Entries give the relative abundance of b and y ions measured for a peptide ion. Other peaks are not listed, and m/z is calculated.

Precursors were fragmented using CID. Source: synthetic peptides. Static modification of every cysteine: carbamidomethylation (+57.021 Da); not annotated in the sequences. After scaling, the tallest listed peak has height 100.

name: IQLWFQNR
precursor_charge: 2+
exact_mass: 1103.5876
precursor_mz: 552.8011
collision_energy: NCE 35
peaks:
  - MZ: 175.119
    I: 0.7
    label: "y1"
  - MZ: 242.150
    I: 35.8
    label: "b2"
  - MZ: 289.162
    I: 3.4
    label: "y2"
  - MZ: 355.234
    I: 17.9
    label: "b3"
  - MZ: 375.688
    I: 0.5
    label: "y5++"
  - MZ: 417.220
    I: 9.4
    label: "y3"
  - MZ: 432.230
    I: 2.7
    label: "y6++"
  - MZ: 496.259
    I: 9.8
    label: "y7++"
  - MZ: 541.313
    I: 9.5
    label: "b4"
  - MZ: 564.289
    I: 27.3
    label: "y4"
  - MZ: 688.382
    I: 4.4
    label: "b5"
  - MZ: 750.368
    I: 49.0
    label: "y5"
  - MZ: 816.440
    I: 2.7
    label: "b6"
  - MZ: 863.452
    I: 100.0
    label: "y6"
  - MZ: 930.483
    I: 0.7
    label: "b7"
  - MZ: 991.511
    I: 0.8
    label: "y7"

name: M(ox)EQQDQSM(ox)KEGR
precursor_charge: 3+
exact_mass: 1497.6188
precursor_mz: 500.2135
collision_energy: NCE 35
peaks:
  - MZ: 232.140
    I: 25.6
    label: "y2"
  - MZ: 277.085
    I: 22.4
    label: "b2"
  - MZ: 361.183
    I: 6.2
    label: "y3"
  - MZ: 362.176
    I: 20.1
    label: "y6++"
  - MZ: 405.144
    I: 24.5
    label: "b3"
  - MZ: 426.206
    I: 100.0
    label: "y7++"
  - MZ: 483.719
    I: 88.8
    label: "y8++"
  - MZ: 489.278
    I: 34.8
    label: "y4"
  - MZ: 533.202
    I: 7.6
    label: "b4"
  - MZ: 547.748
    I: 43.3
    label: "y9++"
  - MZ: 611.778
    I: 75.0
    label: "y10++"
  - MZ: 636.313
    I: 13.8
    label: "y5"
  - MZ: 648.229
    I: 32.1
    label: "b5"
  - MZ: 662.761
    I: 4.1
    label: "b11++"
  - MZ: 676.299
    I: 37.3
    label: "y11++"
  - MZ: 776.288
    I: 6.6
    label: "b6"
  - MZ: 863.320
    I: 5.4
    label: "b7"

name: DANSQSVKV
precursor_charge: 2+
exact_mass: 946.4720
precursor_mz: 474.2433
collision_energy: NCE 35
peaks:
  - MZ: 187.071
    I: 25.1
    label: "b2"
  - MZ: 216.644
    I: 0.6
    label: "y4++"
  - MZ: 246.181
    I: 100.0
    label: "y2"
  - MZ: 301.114
    I: 13.8
    label: "b3"
  - MZ: 324.190
    I: 1.6
    label: "y6++"
  - MZ: 345.250
    I: 13.7
    label: "y3"
  - MZ: 381.211
    I: 41.9
    label: "y7++"
  - MZ: 388.146
    I: 16.4
    label: "b4"
  - MZ: 415.704
    I: 96.7
    label: "b8++"
  - MZ: 432.282
    I: 40.3
    label: "y4"
  - MZ: 516.205
    I: 15.7
    label: "b5"
  - MZ: 560.340
    I: 22.1
    label: "y5"
  - MZ: 603.237
    I: 6.5
    label: "b6"
  - MZ: 647.372
    I: 54.5
    label: "y6"
  - MZ: 702.305
    I: 74.6
    label: "b7"
  - MZ: 761.415
    I: 62.5
    label: "y7"
  - MZ: 830.400
    I: 39.9
    label: "b8"
  - MZ: 832.452
    I: 3.8
    label: "y8"

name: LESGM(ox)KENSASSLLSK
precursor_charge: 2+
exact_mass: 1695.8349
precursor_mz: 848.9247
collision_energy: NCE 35
peaks:
  - MZ: 330.166
    I: 0.5
    label: "b3"
  - MZ: 347.229
    I: 8.6
    label: "y3"
  - MZ: 387.187
    I: 0.7
    label: "b4"
  - MZ: 453.205
    I: 0.6
    label: "b8++"
  - MZ: 460.313
    I: 5.1
    label: "y4"
  - MZ: 496.721
    I: 0.9
    label: "b9++"
  - MZ: 518.269
    I: 2.1
    label: "y10++"
  - MZ: 532.240
    I: 2.4
    label: "b10++"
  - MZ: 534.223
    I: 4.0
    label: "b5"
  - MZ: 547.345
    I: 6.9
    label: "y5"
  - MZ: 575.756
    I: 3.6
    label: "b11++"
  - MZ: 582.317
    I: 3.0
    label: "y11++"
  - MZ: 619.272
    I: 1.3
    label: "b12++"
  - MZ: 634.377
    I: 17.4
    label: "y6"
  - MZ: 655.835
    I: 4.0
    label: "y12++"
  - MZ: 662.318
    I: 10.1
    label: "b6"
  - MZ: 675.814
    I: 3.9
    label: "b13++"
  - MZ: 684.345
    I: 13.4
    label: "y13++"
  - MZ: 705.414
    I: 9.3
    label: "y7"
  - MZ: 727.861
    I: 100.0
    label: "y14++"
  - MZ: 732.356
    I: 4.3
    label: "b14++"
  - MZ: 775.872
    I: 7.2
    label: "b15++"
  - MZ: 791.360
    I: 8.7
    label: "b7"
  - MZ: 792.383
    I: 21.9
    label: "y15++"
  - MZ: 792.446
    I: 21.9
    label: "y8"
  - MZ: 905.403
    I: 7.2
    label: "b8"
  - MZ: 906.489
    I: 24.3
    label: "y9"
  - MZ: 992.435
    I: 2.6
    label: "b9"
  - MZ: 1035.532
    I: 33.2
    label: "y10"
  - MZ: 1063.472
    I: 8.1
    label: "b10"
  - MZ: 1150.505
    I: 4.9
    label: "b11"
  - MZ: 1163.627
    I: 16.6
    label: "y11"
  - MZ: 1237.536
    I: 2.8
    label: "b12"
  - MZ: 1310.662
    I: 1.4
    label: "y12"
  - MZ: 1350.621
    I: 10.2
    label: "b13"
  - MZ: 1367.683
    I: 1.2
    label: "y13"
  - MZ: 1454.716
    I: 2.1
    label: "y14"
  - MZ: 1463.705
    I: 16.6
    label: "b14"
  - MZ: 1550.737
    I: 4.0
    label: "b15"
  - MZ: 1583.758
    I: 0.2
    label: "y15"

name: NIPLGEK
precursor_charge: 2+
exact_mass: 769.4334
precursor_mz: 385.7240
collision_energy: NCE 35
peaks:
  - MZ: 147.113
    I: 0.7
    label: "y1"
  - MZ: 228.134
    I: 36.8
    label: "b2"
  - MZ: 272.160
    I: 0.9
    label: "y5++"
  - MZ: 276.155
    I: 0.1
    label: "y2"
  - MZ: 325.187
    I: 2.5
    label: "b3"
  - MZ: 328.703
    I: 0.6
    label: "y6++"
  - MZ: 333.177
    I: 0.4
    label: "y3"
  - MZ: 438.271
    I: 0.2
    label: "b4"
  - MZ: 446.261
    I: 0.2
    label: "y4"
  - MZ: 543.314
    I: 100.0
    label: "y5"
  - MZ: 624.335
    I: 0.8
    label: "b6"
  - MZ: 656.398
    I: 0.1
    label: "y6"

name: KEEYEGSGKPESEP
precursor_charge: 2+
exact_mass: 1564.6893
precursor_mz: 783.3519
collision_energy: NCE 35
peaks:
  - MZ: 245.113
    I: 0.8
    label: "y2"
  - MZ: 258.145
    I: 2.8
    label: "b2"
  - MZ: 332.145
    I: 1.7
    label: "y3"
  - MZ: 387.187
    I: 5.2
    label: "b3"
  - MZ: 412.177
    I: 1.2
    label: "b7++"
  - MZ: 440.688
    I: 0.6
    label: "b8++"
  - MZ: 444.209
    I: 2.9
    label: "y9++"
  - MZ: 461.188
    I: 2.9
    label: "y4"
  - MZ: 504.735
    I: 1.1
    label: "b9++"
  - MZ: 550.251
    I: 7.1
    label: "b4"
  - MZ: 553.262
    I: 2.1
    label: "b10++"
  - MZ: 558.241
    I: 20.0
    label: "y5"
  - MZ: 590.262
    I: 1.1
    label: "y11++"
  - MZ: 617.783
    I: 5.4
    label: "b11++"
  - MZ: 661.299
    I: 8.9
    label: "b12++"
  - MZ: 679.293
    I: 22.8
    label: "b5"
  - MZ: 686.336
    I: 3.9
    label: "y6"
  - MZ: 719.304
    I: 7.5
    label: "y13++"
  - MZ: 725.820
    I: 100.0
    label: "b13++"
  - MZ: 736.315
    I: 11.4
    label: "b6"
  - MZ: 743.357
    I: 9.1
    label: "y7"
  - MZ: 823.347
    I: 16.6
    label: "b7"
  - MZ: 830.389
    I: 4.4
    label: "y8"
  - MZ: 880.368
    I: 9.3
    label: "b8"
  - MZ: 887.411
    I: 24.1
    label: "y9"
  - MZ: 1008.463
    I: 45.9
    label: "b9"
  - MZ: 1016.453
    I: 9.3
    label: "y10"
  - MZ: 1105.516
    I: 5.2
    label: "b10"
  - MZ: 1179.516
    I: 9.2
    label: "y11"
  - MZ: 1234.559
    I: 9.7
    label: "b11"
  - MZ: 1308.559
    I: 9.4
    label: "y12"
  - MZ: 1321.591
    I: 3.3
    label: "b12"
  - MZ: 1437.602
    I: 8.7
    label: "y13"
  - MZ: 1450.633
    I: 2.5
    label: "b13"

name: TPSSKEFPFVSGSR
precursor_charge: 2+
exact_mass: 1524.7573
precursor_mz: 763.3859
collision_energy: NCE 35
peaks:
  - MZ: 262.151
    I: 0.6
    label: "y2"
  - MZ: 286.140
    I: 2.8
    label: "b3"
  - MZ: 319.172
    I: 3.1
    label: "y3"
  - MZ: 373.172
    I: 4.3
    label: "b4"
  - MZ: 375.201
    I: 0.7
    label: "y7++"
  - MZ: 389.193
    I: 1.2
    label: "b7++"
  - MZ: 406.204
    I: 14.1
    label: "y4"
  - MZ: 437.719
    I: 0.1
    label: "b8++"
  - MZ: 448.735
    I: 1.2
    label: "y8++"
  - MZ: 501.267
    I: 14.9
    label: "b5"
  - MZ: 505.273
    I: 5.5
    label: "y5"
  - MZ: 511.253
    I: 2.7
    label: "b9++"
  - MZ: 513.256
    I: 0.7
    label: "y9++"
  - MZ: 604.303
    I: 0.9
    label: "b11++"
  - MZ: 620.820
    I: 18.0
    label: "y11++"
  - MZ: 630.309
    I: 12.4
    label: "b6"
  - MZ: 632.814
    I: 1.9
    label: "b12++"
  - MZ: 652.341
    I: 5.2
    label: "y6"
  - MZ: 664.336
    I: 22.8
    label: "y12++"
  - MZ: 676.330
    I: 2.7
    label: "b13++"
  - MZ: 712.862
    I: 27.4
    label: "y13++"
  - MZ: 749.394
    I: 100.0
    label: "y7"
  - MZ: 777.378
    I: 14.5
    label: "b7"
  - MZ: 874.430
    I: 1.0
    label: "b8"
  - MZ: 896.462
    I: 77.0
    label: "y8"
  - MZ: 1021.499
    I: 2.3
    label: "b9"
  - MZ: 1025.505
    I: 79.7
    label: "y9"
  - MZ: 1120.567
    I: 7.9
    label: "b10"
  - MZ: 1153.600
    I: 13.2
    label: "y10"
  - MZ: 1207.599
    I: 1.9
    label: "b11"
  - MZ: 1240.632
    I: 16.7
    label: "y11"
  - MZ: 1264.621
    I: 0.5
    label: "b12"
  - MZ: 1327.664
    I: 8.9
    label: "y12"
  - MZ: 1351.653
    I: 1.3
    label: "b13"
  - MZ: 1424.717
    I: 0.1
    label: "y13"

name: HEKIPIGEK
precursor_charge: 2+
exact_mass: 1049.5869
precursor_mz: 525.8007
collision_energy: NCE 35
peaks:
  - MZ: 267.109
    I: 45.7
    label: "b2"
  - MZ: 272.160
    I: 1.0
    label: "y5++"
  - MZ: 276.155
    I: 3.6
    label: "y2"
  - MZ: 303.174
    I: 1.3
    label: "b5++"
  - MZ: 328.703
    I: 0.4
    label: "y6++"
  - MZ: 333.177
    I: 15.1
    label: "y3"
  - MZ: 388.227
    I: 3.6
    label: "b7++"
  - MZ: 395.204
    I: 6.3
    label: "b3"
  - MZ: 446.261
    I: 3.6
    label: "y4"
  - MZ: 452.748
    I: 24.2
    label: "b8++"
  - MZ: 457.271
    I: 21.2
    label: "y8++"
  - MZ: 508.288
    I: 65.5
    label: "b4"
  - MZ: 543.314
    I: 52.5
    label: "y5"
  - MZ: 605.341
    I: 4.7
    label: "b5"
  - MZ: 656.398
    I: 28.6
    label: "y6"
  - MZ: 718.425
    I: 11.4
    label: "b6"
  - MZ: 775.446
    I: 4.9
    label: "b7"
  - MZ: 784.493
    I: 100.0
    label: "y7"
  - MZ: 904.489
    I: 18.8
    label: "b8"
  - MZ: 913.535
    I: 44.8
    label: "y8"

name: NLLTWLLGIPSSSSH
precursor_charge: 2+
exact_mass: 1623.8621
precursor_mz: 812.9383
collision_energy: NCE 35
peaks:
  - MZ: 228.134
    I: 0.4
    label: "b2"
  - MZ: 243.109
    I: 10.0
    label: "y2"
  - MZ: 330.141
    I: 0.6
    label: "y3"
  - MZ: 341.218
    I: 2.3
    label: "b3"
  - MZ: 386.185
    I: 0.7
    label: "y8++"
  - MZ: 417.173
    I: 1.8
    label: "y4"
  - MZ: 442.266
    I: 2.1
    label: "b4"
  - MZ: 442.727
    I: 0.4
    label: "y9++"
  - MZ: 504.205
    I: 1.4
    label: "y5"
  - MZ: 592.309
    I: 0.6
    label: "y11++"
  - MZ: 601.258
    I: 100.0
    label: "y6"
  - MZ: 628.345
    I: 3.6
    label: "b5"
  - MZ: 699.375
    I: 9.9
    label: "y13++"
  - MZ: 714.342
    I: 18.8
    label: "y7"
  - MZ: 741.429
    I: 11.3
    label: "b6"
  - MZ: 771.363
    I: 45.3
    label: "y8"
  - MZ: 854.513
    I: 6.9
    label: "b7"
  - MZ: 884.447
    I: 19.7
    label: "y9"
  - MZ: 911.535
    I: 8.9
    label: "b8"
  - MZ: 997.531
    I: 11.0
    label: "y10"
  - MZ: 1024.619
    I: 46.1
    label: "b9"
  - MZ: 1121.672
    I: 1.4
    label: "b10"
  - MZ: 1183.611
    I: 5.5
    label: "y11"
  - MZ: 1284.658
    I: 5.0
    label: "y12"
  - MZ: 1295.736
    I: 0.7
    label: "b12"
  - MZ: 1382.768
    I: 7.6
    label: "b13"
  - MZ: 1397.742
    I: 1.3
    label: "y13"
  - MZ: 1469.800
    I: 2.2
    label: "b14"

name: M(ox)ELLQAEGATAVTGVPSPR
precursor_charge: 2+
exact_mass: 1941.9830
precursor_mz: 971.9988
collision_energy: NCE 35
peaks:
  - MZ: 277.085
    I: 1.7
    label: "b2"
  - MZ: 390.169
    I: 10.0
    label: "b3"
  - MZ: 456.257
    I: 79.4
    label: "y4"
  - MZ: 503.253
    I: 5.1
    label: "b4"
  - MZ: 528.296
    I: 1.5
    label: "y11++"
  - MZ: 555.325
    I: 7.9
    label: "y5"
  - MZ: 612.346
    I: 25.2
    label: "y6"
  - MZ: 621.328
    I: 1.7
    label: "y13++"
  - MZ: 631.312
    I: 6.1
    label: "b5"
  - MZ: 702.349
    I: 8.6
    label: "b6"
  - MZ: 713.394
    I: 45.1
    label: "y7"
  - MZ: 777.418
    I: 2.0
    label: "y16++"
  - MZ: 812.462
    I: 26.9
    label: "y8"
  - MZ: 831.392
    I: 23.1
    label: "b7"
  - MZ: 883.500
    I: 14.2
    label: "y9"
  - MZ: 888.413
    I: 13.8
    label: "b8"
  - MZ: 898.481
    I: 28.1
    label: "y18++"
  - MZ: 959.450
    I: 59.9
    label: "b9"
  - MZ: 984.547
    I: 19.2
    label: "y10"
  - MZ: 1055.584
    I: 18.1
    label: "y11"
  - MZ: 1060.498
    I: 12.5
    label: "b10"
  - MZ: 1112.606
    I: 38.7
    label: "y12"
  - MZ: 1131.535
    I: 9.1
    label: "b11"
  - MZ: 1230.604
    I: 27.2
    label: "b12"
  - MZ: 1241.648
    I: 22.0
    label: "y13"
  - MZ: 1312.686
    I: 9.6
    label: "y14"
  - MZ: 1331.651
    I: 19.6
    label: "b13"
  - MZ: 1388.673
    I: 10.2
    label: "b14"
  - MZ: 1440.744
    I: 11.3
    label: "y15"
  - MZ: 1487.741
    I: 100.0
    label: "b15"
  - MZ: 1553.828
    I: 5.3
    label: "y16"
  - MZ: 1666.912
    I: 1.7
    label: "y17"
  - MZ: 1671.826
    I: 8.2
    label: "b17"
  - MZ: 1768.879
    I: 3.1
    label: "b18"
  - MZ: 1795.955
    I: 6.2
    label: "y18"

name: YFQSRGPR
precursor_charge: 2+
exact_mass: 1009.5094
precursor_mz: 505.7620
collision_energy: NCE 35
peaks:
  - MZ: 175.119
    I: 33.5
    label: "y1"
  - MZ: 243.151
    I: 5.9
    label: "y4++"
  - MZ: 272.172
    I: 25.9
    label: "y2"
  - MZ: 286.667
    I: 15.5
    label: "y5++"
  - MZ: 311.139
    I: 64.9
    label: "b2"
  - MZ: 329.193
    I: 100.0
    label: "y3"
  - MZ: 350.696
    I: 35.2
    label: "y6++"
  - MZ: 370.180
    I: 1.5
    label: "b6++"
  - MZ: 424.230
    I: 70.0
    label: "y7++"
  - MZ: 439.198
    I: 19.2
    label: "b3"
  - MZ: 485.294
    I: 36.6
    label: "y4"
  - MZ: 526.230
    I: 7.5
    label: "b4"
  - MZ: 572.326
    I: 32.9
    label: "y5"
  - MZ: 682.331
    I: 83.2
    label: "b5"
  - MZ: 700.385
    I: 33.9
    label: "y6"
  - MZ: 739.352
    I: 30.7
    label: "b6"
  - MZ: 836.405
    I: 47.0
    label: "b7"
  - MZ: 847.453
    I: 4.6
    label: "y7"